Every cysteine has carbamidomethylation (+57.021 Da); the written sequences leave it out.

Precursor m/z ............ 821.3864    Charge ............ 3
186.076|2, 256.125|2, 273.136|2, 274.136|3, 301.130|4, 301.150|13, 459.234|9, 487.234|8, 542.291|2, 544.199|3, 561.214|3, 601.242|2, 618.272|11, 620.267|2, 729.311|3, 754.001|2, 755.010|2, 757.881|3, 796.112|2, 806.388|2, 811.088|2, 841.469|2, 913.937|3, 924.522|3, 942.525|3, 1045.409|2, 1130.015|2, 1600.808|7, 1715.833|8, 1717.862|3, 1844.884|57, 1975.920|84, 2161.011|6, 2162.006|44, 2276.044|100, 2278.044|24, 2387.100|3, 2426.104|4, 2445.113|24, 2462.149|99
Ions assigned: {"internal-NW-CO": 273.136, "internal-NW": 301.130, "b3": 301.150, "a4": 459.234, "b4": 487.234, "internal-NWME": 561.214, "b5-NH3": 601.242, "b5": 618.272, "b6-H2O": 729.311, "y6": 841.469, "y15-H2O^2+": 913.937, "y7-H2O": 924.522, "y7": 942.525, "y18-NH3^2+": 1130.015, "y13": 1600.808, "y14": 1715.833, "y15": 1844.884, "y16": 1975.920, "y17": 2162.006, "y18": 2276.044, "p": 2462.149}
Interpretation: SVNWMEDSDVEDLTK[hydroxyisobutyryl]ETLHK
Confidence in the match: 40%
Observed mass: 2461.137 Da

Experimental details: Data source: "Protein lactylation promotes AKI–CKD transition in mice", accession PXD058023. Sample organism: Mus musculus. Sample details: material: kidney. Digest: trypsin. Mass spectrometer used: timsTOF Pro. These are deconvoluted peaks, so an ion of higher charge, the precursor included, can appear at its 1+ m/z.